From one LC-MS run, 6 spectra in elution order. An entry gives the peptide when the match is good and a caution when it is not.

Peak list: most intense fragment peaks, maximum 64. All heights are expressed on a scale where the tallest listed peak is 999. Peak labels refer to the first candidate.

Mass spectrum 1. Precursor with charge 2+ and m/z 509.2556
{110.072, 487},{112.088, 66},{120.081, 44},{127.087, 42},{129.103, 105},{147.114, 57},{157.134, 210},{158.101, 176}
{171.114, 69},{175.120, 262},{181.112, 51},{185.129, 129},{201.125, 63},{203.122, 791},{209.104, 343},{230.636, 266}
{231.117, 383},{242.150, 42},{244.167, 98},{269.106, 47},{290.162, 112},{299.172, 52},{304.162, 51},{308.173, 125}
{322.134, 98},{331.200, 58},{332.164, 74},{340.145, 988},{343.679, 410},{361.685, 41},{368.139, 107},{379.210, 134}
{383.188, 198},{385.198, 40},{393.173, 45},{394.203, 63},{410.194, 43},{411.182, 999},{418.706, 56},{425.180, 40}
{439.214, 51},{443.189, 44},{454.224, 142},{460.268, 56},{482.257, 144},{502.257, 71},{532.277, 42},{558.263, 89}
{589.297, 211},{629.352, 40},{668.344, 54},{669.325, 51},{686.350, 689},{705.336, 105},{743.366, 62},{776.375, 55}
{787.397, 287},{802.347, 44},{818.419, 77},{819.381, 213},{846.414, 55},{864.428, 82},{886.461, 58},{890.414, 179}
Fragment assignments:
* 147.114 = y_1
* 244.167 = y_2
* 331.200 = y_3
* 532.277 = y_5
* 589.297 = y_6
* 686.350 = y_7
* 343.679 = y_7^2
* 787.397 = y_8
* 394.203 = y_8^2
* 886.461 = y_9
* 231.117 = b_2
* 332.164 = b_3
* 129.103 = y_1-18
* 668.344 = y_7-18
* 669.325 = y_7-17
* 385.198 = y_8-18^2
* 203.122 = a_2
* 443.189 = internal-PGSNS
Possible identities:
- MVTPGSNSPK | 99%
Mods: none
Matched intensity: 34%

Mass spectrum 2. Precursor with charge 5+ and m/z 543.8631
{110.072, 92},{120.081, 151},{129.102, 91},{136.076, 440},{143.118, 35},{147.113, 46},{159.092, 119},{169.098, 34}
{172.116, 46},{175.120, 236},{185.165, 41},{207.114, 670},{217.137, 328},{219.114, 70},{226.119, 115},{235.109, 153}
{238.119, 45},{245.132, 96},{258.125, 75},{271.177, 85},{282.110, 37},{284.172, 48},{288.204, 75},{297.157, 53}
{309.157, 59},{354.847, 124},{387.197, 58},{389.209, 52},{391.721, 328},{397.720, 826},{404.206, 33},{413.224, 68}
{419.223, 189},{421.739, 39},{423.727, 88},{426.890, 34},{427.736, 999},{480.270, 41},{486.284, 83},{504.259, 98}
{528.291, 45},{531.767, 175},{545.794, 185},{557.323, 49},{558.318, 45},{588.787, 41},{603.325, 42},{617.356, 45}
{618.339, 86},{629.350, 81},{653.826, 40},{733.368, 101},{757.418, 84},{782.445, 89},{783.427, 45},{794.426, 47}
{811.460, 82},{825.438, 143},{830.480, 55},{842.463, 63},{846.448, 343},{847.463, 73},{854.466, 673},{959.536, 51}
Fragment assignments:
* 147.113 = y_1
* 284.172 = y_2
* 504.259 = y_4
* 603.325 = y_5
* 169.098 = b_2
* 531.767 = b_10^2
* 354.847 = b_10^3
* 387.197 = b_11^3
* 653.826 = b_12^2
* 129.102 = y_1-18
* 238.119 = b_3-18
* 110.072 = immonium H
* 120.081 = immonium F
* 136.076 = immonium Y
* 159.092 = immonium W
Possible identities:
- PASPHAHHLNPFFSPDSSWVGYHK | 85%
Mods: none
Matched intensity: 18%

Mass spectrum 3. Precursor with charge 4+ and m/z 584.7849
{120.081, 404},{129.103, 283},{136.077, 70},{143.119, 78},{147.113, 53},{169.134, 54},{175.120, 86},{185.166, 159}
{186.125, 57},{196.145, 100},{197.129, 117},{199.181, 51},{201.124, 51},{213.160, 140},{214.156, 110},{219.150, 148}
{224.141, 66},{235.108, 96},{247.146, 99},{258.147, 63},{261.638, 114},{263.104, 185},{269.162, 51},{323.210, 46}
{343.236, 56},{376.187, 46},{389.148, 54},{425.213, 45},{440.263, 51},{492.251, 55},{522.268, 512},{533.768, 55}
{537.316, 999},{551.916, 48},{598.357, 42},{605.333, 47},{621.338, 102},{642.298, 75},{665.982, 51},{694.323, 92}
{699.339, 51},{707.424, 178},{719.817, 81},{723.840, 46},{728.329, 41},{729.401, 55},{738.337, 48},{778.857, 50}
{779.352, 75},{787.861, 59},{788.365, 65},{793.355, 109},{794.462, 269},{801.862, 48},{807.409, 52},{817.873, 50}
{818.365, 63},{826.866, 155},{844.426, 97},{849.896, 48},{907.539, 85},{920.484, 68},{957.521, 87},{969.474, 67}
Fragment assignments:
* 175.120 = y_1
* 425.213 = y_3
* 522.268 = y_4
* 261.638 = y_4^2
* 621.338 = y_5
* 826.866 = y_14^2
* 642.298 = y_17^3
* 665.982 = y_18^3
* 728.329 = b_14^2
* 801.862 = b_15^2
* 817.873 = y_14-18^2
* 818.365 = y_14-17^2
* 224.141 = b_2-18
* 323.210 = b_3-18
* 719.817 = b_14-17^2
* 793.355 = b_15-17^2
* 849.896 = b_16-17^2
* 214.156 = a_2
* 258.147 = internal-VAS
* 120.081 = immonium F
* 136.077 = immonium Y
Possible identities:
- QLVASGKPESFSGEFLVPSYR with a calcium ion in place of two protons (+37.947 Da) (unlocalised) | 40%

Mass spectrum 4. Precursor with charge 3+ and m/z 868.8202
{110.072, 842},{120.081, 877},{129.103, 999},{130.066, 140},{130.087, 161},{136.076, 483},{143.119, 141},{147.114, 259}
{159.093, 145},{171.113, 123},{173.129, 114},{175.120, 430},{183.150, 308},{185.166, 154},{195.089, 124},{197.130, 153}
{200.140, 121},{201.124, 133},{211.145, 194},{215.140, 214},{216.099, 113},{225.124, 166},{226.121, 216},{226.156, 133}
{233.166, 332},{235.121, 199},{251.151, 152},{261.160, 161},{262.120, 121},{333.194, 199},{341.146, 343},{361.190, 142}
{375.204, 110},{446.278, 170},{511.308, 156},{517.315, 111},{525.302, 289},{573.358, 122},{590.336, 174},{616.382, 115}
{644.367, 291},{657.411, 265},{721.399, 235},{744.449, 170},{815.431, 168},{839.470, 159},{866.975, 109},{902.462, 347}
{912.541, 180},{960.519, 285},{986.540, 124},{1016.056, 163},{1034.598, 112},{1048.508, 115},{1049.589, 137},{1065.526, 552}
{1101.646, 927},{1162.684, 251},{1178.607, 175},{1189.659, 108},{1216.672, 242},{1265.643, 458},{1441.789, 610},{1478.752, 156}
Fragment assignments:
* 175.120 = y_1
* 446.278 = y_4
* 517.315 = y_5
* 616.382 = y_6
* 744.449 = y_7
* 1101.646 = y_10
* 1216.672 = y_11
* 1441.789 = y_13
* 721.399 = y_13^2
* 1016.056 = y_18^2
* 1189.659 = y_21^2
* 226.156 = b_2
* 573.358 = b_5
* 912.541 = b_8
* 1049.589 = b_9
* 525.302 = b_9^2
* 1162.684 = b_10
* 341.146 = internal-PQD
* 590.336 = internal-PEIHL
* 110.072 = immonium H
* 120.081 = immonium F
Possible identities:
- KPPHIPEIHLPQDPFLQVASALR with an M+1 precursor | 99%
Mods: none
Matched intensity: 41%

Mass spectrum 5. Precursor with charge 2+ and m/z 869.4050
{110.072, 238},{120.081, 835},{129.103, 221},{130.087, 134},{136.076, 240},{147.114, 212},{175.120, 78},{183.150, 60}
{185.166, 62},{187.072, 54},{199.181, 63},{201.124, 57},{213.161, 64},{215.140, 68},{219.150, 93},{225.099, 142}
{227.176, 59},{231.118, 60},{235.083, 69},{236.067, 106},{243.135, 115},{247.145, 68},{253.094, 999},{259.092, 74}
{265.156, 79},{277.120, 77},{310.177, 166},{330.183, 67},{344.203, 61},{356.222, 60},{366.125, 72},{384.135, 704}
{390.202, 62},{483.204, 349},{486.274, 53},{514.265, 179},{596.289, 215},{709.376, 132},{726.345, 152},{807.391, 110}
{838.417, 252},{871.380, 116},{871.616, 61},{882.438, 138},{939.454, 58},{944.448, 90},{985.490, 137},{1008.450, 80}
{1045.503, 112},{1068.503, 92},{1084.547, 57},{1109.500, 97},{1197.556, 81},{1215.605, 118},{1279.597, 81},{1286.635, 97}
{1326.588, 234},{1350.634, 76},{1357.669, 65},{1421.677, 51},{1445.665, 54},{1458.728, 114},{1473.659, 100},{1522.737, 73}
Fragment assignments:
* 265.156 = y_2
* 514.265 = b_4
* 726.345 = b_6
* 882.438 = b_8
* 939.454 = b_9
* 1068.503 = b_10
* 1197.556 = b_11
* 1326.588 = b_12
* 1473.659 = b_13
* 247.145 = y_2-18
* 486.274 = a_4
* 1445.665 = a_13
* 120.081 = immonium F
Possible identities:
- DRELPN(deam)GVGEEEFVF | 98%
Mods: deamidation on N6
Matched intensity: 23%

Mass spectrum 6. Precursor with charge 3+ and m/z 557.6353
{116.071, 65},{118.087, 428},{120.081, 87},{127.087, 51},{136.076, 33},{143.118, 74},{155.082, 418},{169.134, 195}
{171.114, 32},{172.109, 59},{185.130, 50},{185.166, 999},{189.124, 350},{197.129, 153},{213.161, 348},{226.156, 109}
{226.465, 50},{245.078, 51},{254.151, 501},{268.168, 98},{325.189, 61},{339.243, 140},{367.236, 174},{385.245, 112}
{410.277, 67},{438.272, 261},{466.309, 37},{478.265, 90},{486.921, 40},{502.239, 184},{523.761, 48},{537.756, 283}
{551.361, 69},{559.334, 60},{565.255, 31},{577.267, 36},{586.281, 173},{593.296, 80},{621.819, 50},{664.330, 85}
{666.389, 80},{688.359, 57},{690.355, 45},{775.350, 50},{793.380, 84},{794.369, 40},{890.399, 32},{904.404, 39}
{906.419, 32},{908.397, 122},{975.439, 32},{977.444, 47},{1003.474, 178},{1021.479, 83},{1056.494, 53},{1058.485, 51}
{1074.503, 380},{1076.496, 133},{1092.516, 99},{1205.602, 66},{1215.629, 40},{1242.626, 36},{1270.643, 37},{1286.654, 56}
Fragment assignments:
* 118.087 = y_1
* 189.124 = y_2
* 385.245 = y_4
* 593.296 = y_6
* 664.330 = y_7
* 793.380 = y_8
* 908.397 = y_9
* 1021.479 = y_10
* 1092.516 = y_11
* 1205.602 = y_12
* 486.921 = y_15^3
* 213.161 = b_2
* 367.236 = b_4
* 466.309 = b_5
* 1215.629 = b_12
* 1286.654 = b_13
* 171.114 = y_2-18
* 775.350 = y_8-18
* 890.399 = y_9-18
* 1003.474 = y_10-18
* 1074.503 = y_11-18
* 185.166 = a_2
* 339.243 = a_4
* 127.087 = internal-PG-28
* 155.082 = internal-PG
* 169.134 = internal-PV-28
* 185.130 = internal-IA
* 197.129 = internal-PV
* 245.078 = internal-DE
* 254.151 = internal-PGV
* 268.168 = internal-LPG
* 438.272 = internal-PGVIA
* 551.361 = internal-PGVIAL
Possible identities:
- VLPGVIALDEADAPVAV, carrying a sodium ion in place of a proton (+21.982 Da) at an undetermined site | 90%

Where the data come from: Proteolysis was carried out with trypsin. MS/MS fragmentation: HCD.